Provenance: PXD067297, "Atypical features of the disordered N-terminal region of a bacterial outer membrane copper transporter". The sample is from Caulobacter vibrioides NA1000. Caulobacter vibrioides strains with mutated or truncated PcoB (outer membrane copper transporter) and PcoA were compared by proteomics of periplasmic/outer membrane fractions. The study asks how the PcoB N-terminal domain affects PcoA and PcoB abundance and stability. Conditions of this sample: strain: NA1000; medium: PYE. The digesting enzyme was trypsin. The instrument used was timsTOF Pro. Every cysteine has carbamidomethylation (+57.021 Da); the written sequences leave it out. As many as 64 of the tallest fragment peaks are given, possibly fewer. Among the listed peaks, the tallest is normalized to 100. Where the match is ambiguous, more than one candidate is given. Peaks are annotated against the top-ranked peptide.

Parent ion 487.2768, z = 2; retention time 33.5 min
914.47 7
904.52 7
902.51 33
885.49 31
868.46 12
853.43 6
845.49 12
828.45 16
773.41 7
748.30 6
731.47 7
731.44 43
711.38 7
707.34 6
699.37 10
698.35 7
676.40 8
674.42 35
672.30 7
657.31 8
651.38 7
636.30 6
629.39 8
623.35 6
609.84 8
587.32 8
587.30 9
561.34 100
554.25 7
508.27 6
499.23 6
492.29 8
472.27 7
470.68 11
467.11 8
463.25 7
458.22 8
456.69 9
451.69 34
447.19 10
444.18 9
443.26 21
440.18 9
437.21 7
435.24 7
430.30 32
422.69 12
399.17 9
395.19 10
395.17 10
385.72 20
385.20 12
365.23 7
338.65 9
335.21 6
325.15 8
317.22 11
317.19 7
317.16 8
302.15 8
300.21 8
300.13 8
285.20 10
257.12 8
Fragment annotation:
| m/z | ion |
|---|---|
| 300.13 | b4 |
| 302.15 | int. GIM |
| 317.22 | y3 |
| 430.30 | y4 |
| 561.34 | y5 |
| 674.42 | y6 |
| 731.44 | y7 |
| 828.45 | y8-NH3 |
| 845.49 | y8 |
| 885.49 | y9-NH3 |
| 902.51 | y9 |
First choice: AGNGIMIGLK
Probability correct: 99%
Theoretical neutral mass: 972.5426 Da; Cleavages seen: 7 of 9; Protein: Glyoxalase family protein (CCNA_02610, A0A0H3CB31); Protein positions: 62-71; Observed mass: 972.539 Da; Residues the ladder does not order: G8-K10